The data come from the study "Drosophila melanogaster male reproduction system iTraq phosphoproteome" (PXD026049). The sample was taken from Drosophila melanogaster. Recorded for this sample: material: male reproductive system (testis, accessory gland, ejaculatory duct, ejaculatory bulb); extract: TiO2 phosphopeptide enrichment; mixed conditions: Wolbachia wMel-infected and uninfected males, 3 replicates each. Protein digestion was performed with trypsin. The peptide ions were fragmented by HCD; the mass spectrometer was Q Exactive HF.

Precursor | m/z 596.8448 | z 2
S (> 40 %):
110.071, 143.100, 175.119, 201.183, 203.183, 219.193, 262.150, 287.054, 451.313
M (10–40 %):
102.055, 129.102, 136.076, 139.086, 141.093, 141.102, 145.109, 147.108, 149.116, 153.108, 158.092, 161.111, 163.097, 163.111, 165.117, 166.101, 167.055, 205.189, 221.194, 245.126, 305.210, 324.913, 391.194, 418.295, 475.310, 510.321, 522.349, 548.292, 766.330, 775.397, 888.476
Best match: (itraq8)-IGVLDESR 0.95
Mass error: -1.3 ppm; Protein: Small ribosomal subunit protein uS4 (RpS9, P55935); Precursor neutral mass: 1191.675 Da; Order not fixed by the main ion series: V3-D5
Fragment ions: 102.055 E immonium, 158.092 y1-NH3, 175.119 y1, 245.126 y2-NH3, 262.150 y2, 305.210 whole tag, 391.194 y3, 418.295 b1, 475.310 b2, 775.397 y7